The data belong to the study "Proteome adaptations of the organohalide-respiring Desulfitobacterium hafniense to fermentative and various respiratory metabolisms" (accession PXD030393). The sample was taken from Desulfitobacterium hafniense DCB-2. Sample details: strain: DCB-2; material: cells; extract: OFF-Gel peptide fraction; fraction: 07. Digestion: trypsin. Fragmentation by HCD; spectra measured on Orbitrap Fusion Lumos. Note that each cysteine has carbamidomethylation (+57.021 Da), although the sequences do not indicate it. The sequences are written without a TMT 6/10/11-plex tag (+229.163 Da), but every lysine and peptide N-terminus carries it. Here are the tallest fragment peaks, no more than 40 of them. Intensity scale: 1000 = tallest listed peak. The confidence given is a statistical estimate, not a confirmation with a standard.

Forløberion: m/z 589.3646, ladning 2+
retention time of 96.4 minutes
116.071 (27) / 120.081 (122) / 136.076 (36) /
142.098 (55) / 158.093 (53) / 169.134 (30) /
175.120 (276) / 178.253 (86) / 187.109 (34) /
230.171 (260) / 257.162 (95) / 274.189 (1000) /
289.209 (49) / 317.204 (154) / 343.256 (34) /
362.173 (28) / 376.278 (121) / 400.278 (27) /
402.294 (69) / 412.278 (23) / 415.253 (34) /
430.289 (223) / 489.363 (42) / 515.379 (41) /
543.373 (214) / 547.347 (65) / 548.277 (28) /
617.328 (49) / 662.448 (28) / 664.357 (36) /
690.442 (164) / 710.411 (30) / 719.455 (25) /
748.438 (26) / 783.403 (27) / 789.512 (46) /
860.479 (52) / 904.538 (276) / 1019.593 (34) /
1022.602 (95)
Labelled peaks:
175.12 → y(1)
274.19 → y(2)
748.44 → y(6)
317.20 → b(1)
430.29 → b(2)
543.37 → b(3)
690.44 → b(4)
789.51 → b(5)
904.54 → b(6)
158.09 → y(1)-NH3
257.16 → y(2)-NH3
412.28 → b(2)-H2O
289.21 → a(1)
402.29 → a(2)
515.38 → a(3)
662.45 → a(4)
362.17 → internal-FVD
120.08 → imm. F
230.17 → tag ion
Suggested sequence: SIIFVDVR [secure, 99%]
PTMs: only the fixed ones
Molecular formula: C52[13C]4H93N12[15N]O14
Theoretical neutral mass: 1176.7069 Da
Mass error: +6.5 ppm
Backbone bonds with an ion: 7 of 7
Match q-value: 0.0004
From protein: FAD-dependent pyridine nucleotide-disulphide oxidoreductase (Dhaf_0250, B8G0P9)
Position in protein: 477-484
Species: Desulfitobacterium hafniense